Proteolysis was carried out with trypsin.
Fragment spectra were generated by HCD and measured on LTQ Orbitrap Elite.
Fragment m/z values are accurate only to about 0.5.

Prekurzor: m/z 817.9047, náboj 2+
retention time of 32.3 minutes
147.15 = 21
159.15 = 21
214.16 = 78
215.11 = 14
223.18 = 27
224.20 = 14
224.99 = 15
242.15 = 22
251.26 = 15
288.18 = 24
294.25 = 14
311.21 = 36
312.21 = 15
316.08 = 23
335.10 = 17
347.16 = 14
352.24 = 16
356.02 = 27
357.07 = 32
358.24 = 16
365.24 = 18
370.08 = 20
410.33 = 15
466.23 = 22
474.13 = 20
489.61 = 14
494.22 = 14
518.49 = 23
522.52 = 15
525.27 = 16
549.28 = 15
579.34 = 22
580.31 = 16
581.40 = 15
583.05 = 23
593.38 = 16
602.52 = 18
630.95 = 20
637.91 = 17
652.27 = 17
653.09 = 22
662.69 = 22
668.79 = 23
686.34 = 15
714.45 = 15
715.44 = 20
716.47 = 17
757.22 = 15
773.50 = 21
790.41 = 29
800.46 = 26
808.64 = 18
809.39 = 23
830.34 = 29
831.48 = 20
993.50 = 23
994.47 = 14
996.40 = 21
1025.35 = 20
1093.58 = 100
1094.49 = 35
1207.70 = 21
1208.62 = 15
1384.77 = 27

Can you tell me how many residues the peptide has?
15 amino acid residues.

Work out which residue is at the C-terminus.
The residue is lysine (K).

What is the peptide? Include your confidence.
QISVNPTSDNIDGFK
Assignment confidence: 99%

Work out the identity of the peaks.
mz,ion
147.15,y1
214.16,a2
242.15,b2
294.25,y2
311.21,b3-H2O
410.33,b4-H2O
466.23,y4
525.27,b5-NH3
579.34,y5
790.41,y7-H2O
996.40,y9
1093.58,y10
1094.49,y10 iso1
1207.70,y11
1208.62,y11 iso1

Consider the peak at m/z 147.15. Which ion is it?
The ion y1 accounts for m/z 147.15: the last residue (K), charge 1+.